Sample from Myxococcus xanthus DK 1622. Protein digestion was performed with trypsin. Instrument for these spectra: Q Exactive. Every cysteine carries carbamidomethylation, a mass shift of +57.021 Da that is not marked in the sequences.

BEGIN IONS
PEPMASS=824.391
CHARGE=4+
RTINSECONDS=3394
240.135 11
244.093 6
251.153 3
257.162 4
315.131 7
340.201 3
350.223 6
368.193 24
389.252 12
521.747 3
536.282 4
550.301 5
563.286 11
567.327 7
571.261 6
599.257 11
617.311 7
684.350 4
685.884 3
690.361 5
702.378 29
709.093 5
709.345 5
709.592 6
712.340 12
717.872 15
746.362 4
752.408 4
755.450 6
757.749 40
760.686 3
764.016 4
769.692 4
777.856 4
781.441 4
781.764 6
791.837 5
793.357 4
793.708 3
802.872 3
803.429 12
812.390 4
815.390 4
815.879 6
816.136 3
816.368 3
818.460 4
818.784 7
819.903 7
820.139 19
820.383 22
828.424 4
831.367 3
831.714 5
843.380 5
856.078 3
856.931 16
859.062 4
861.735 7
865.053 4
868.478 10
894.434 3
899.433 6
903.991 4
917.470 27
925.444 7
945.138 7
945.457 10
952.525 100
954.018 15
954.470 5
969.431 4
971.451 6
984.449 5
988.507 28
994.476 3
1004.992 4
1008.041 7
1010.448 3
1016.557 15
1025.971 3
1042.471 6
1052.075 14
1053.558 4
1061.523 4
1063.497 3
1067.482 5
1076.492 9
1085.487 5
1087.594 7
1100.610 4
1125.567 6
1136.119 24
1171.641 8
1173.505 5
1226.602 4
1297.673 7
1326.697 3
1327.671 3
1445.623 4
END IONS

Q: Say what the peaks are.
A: 389.252 [y3], 702.378 [y6], 803.429 [y7], 917.470 [y8], 988.507 [y9], 1125.567 [y10], 563.286 [y10++], 1226.602 [y11], 1327.671 [y12], 828.424 [y16++], 856.931 [y17++], 925.444 [y18++], 617.311 [y18+++], 1061.523 [y21++], 861.735 [y25+++], 899.433 [y26+++], 945.138 [y27+++], 244.093 [b3], 315.131 [b4], 599.257 [b6], 712.340 [b7], 843.380 [b8], 971.451 [b9], 1042.471 [b10], 521.747 [b10++], 1173.505 [b11], 1445.623 [b14], 791.837 [b15++], 984.449 [b20++], 1085.487 [b22++], 769.692 [b23+++], 793.357 [b24+++], 831.367 [b25+++], 865.053 [b26+++], 969.431 [b29+++], 945.457 [y19-NH3++], 1025.971 [b21-H2O++], 1076.492 [b22-H2O++], 571.261 [a6], 684.350 [a7], 815.390 [a8], 819.903 [parent-H2O++++], 820.139 [parent-NH3++++], 820.383 [parent-NH3++++ isotope]

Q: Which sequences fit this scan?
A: GGEAFHLMQAMNTGHGGSLATTHANTPTDTLR
Assignment confidence: 0.99